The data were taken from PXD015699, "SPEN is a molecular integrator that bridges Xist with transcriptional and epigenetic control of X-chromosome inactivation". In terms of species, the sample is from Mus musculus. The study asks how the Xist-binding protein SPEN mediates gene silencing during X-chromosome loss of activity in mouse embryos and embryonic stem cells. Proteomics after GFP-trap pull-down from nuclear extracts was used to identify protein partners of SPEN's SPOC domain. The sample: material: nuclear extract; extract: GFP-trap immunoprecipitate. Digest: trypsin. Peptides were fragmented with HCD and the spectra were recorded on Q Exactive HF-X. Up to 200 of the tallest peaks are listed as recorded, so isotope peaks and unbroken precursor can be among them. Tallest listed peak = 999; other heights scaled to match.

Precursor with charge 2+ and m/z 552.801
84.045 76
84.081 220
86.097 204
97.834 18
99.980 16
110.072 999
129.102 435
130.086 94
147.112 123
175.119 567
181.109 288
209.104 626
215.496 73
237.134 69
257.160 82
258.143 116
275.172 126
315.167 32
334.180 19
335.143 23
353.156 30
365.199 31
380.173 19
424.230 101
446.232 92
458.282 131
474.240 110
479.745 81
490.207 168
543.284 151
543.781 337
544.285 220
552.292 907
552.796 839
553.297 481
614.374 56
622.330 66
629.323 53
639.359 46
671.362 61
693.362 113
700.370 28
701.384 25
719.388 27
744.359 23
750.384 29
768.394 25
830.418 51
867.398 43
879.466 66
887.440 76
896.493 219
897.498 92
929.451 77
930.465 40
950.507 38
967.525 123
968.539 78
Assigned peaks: 84.05: imm(Q-17), 84.08: imm(K-17), 86.10: imm(L/I), 110.07: imm(H), 129.10: y1-18, 130.09: y1-17, 147.11: y1, 181.11: a2, 209.10: b2, 257.16: y2-18, 258.14: y2-17, 275.17: y2, 335.14: b4-18, 353.16: b4, 479.75: b9(2+), 552.80: precursor(2+), 553.30: precursor(2+)+i, 622.33: y5-17, 639.36: y5, 693.36: b7, 830.42: b8, 879.47: y8-17, 896.49: y8, 897.50: y8+i, 950.51: y9-17, 967.53: y9
What it could be:
* HAGSLLNHQK | confident
PTMs: none | Formula: C47H77N17O14 | Matched intensity: 60% | From protein: Zinc finger protein 646 (Zfp646, Q6NV66) | Residues: 1651-1660 | Measured neutral mass: 1103.587 Da | Order not shown by the fragments: G3-S4, L6-N7